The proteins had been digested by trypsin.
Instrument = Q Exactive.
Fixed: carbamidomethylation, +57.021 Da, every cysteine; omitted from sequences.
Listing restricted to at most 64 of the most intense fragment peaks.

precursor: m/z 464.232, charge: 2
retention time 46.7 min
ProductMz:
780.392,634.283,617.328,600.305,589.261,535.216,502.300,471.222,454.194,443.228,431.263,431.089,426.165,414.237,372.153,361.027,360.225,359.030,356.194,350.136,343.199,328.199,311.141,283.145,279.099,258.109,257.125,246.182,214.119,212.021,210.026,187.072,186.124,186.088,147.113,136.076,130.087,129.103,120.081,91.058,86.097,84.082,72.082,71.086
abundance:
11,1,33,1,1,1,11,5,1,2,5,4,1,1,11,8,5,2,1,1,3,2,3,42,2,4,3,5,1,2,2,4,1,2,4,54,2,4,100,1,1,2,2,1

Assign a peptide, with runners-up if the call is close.
FYDAANVK, probability 0.99

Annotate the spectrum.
{"imm(V)": 72.08, "imm(K-NH3)": 84.08, "imm(F)": 120.08, "y1-H2O+": 129.10, "y1-NH3+": 130.09, "imm(Y)": 136.08, "y1+": 147.11, "internal-AN": 186.09, "internal-NV-CO": 186.12, "internal-DA": 187.07, "internal-NV": 214.12, "y2+": 246.18, "internal-AAN": 257.13, "internal-DAA": 258.11, "internal-YD": 279.10, "a2+": 283.15, "b2+": 311.14, "y3-NH3+": 343.20, "internal-YDA": 350.14, "internal-AANV": 356.19, "y3+": 360.23, "internal-DAAN": 372.15, "y4-NH3+": 414.24, "b3+": 426.17, "y4+": 431.26, "y5+": 502.30, "y6-NH3+": 600.31, "y6+": 617.33, "y7+": 780.39}

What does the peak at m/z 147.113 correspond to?
Ion y1+ is the peak at m/z 147.113: the last residue (K), charge 1+.